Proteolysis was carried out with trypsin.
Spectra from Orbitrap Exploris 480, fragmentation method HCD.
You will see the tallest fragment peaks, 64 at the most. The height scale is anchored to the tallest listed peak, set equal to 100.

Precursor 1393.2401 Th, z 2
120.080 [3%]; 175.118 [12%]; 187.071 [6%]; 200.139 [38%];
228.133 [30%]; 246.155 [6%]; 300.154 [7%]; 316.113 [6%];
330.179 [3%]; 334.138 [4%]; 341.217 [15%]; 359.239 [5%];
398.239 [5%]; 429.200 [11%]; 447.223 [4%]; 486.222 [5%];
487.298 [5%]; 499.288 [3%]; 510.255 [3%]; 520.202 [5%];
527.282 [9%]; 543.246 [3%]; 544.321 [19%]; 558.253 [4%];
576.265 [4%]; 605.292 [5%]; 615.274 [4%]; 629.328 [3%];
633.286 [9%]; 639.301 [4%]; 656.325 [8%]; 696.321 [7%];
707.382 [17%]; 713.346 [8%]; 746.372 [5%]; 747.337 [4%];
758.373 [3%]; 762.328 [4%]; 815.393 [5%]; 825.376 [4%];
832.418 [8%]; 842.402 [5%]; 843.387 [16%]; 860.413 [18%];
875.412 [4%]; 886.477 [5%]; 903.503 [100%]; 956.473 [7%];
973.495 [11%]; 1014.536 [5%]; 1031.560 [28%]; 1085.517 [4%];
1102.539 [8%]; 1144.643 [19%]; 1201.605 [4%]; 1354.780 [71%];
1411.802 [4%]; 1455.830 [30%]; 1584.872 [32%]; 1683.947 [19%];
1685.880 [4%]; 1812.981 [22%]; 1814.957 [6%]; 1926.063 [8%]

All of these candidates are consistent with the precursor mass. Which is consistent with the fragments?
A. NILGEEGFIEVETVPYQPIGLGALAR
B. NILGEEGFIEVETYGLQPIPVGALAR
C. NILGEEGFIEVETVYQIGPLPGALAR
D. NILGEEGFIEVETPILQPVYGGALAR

D
Matched b and y ions by option: 20 for A, 20 for B, 20 for C and 25 for D.

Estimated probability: 99%
Peak labels: 120.080: immonium F; 175.118: y1; 187.071: internal GE; 200.139: a2; 228.133: b2; 246.155: y2; 300.154: internal LGE; 316.113: internal GEE; 334.138: internal EGF; 341.217: b3; 359.239: y3; 398.239: b4; 429.200: internal LGEE; 447.223: internal EGFI; 487.298: y5; 499.288: a5; 510.255: b5-NH3; 527.282: b5; 544.321: y6; 639.301: b6-NH3; 656.325: b6; 696.321: b7-NH3; 707.382: y7; 713.346: b7; 832.418: a8; 842.402: b8-H2O; 843.387: b8-NH3; 860.413: b8; 886.477: y9-NH3; 903.503: y9; 956.473: b9-NH3; 973.495: b9; 1014.536: y10-NH3; 1031.560: y10; 1085.517: b10-NH3; 1102.539: b10; 1144.643: y11; 1201.605: b11; 1354.780: y13; 1455.830: y14; 1584.872: y15; 1683.947: y16; 1812.981: y17; 1926.063: y18